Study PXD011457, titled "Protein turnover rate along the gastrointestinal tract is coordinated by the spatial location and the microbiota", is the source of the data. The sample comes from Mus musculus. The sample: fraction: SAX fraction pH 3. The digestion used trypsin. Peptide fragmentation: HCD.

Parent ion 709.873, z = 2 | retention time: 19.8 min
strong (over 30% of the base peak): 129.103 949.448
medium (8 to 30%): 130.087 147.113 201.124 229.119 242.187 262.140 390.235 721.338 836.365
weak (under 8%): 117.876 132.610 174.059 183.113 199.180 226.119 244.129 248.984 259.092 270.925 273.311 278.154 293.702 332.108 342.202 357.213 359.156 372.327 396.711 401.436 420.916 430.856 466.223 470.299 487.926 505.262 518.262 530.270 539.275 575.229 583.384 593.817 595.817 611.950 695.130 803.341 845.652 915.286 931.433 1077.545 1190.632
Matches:
#1 LDIKLDSEDKDK (0.99)
Modified residues: none; Formula: C60H103N15O24; Calculated mass: 1417.7300 Da; Intensity explained: 84%; Cleavages seen: 9 of 11; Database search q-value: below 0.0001; Protein: Elongation factor 2 (Eef2, P58252); Protein's organism: Mus musculus; Order not fixed by the main ion series: L1-D2, S7-E8
Assignments:
y1-H2O	129.103
y1-NH3	130.087
y1	147.113
a2	201.124
b2	229.119
internal IK	242.187
y2-H2O	244.129
y2	262.140
internal DSE	332.108
b3	342.202
internal DIK	357.213
internal DKD	359.156
y3	390.235
y8-H2O++	466.223
b4	470.299
y4	505.262
y9-H2O++	530.270
y9++	539.275
b5	583.384
y10++	595.817
y6	721.338
y7	836.365
y8-H2O	931.433
y8	949.448
y9	1077.545
y10	1190.632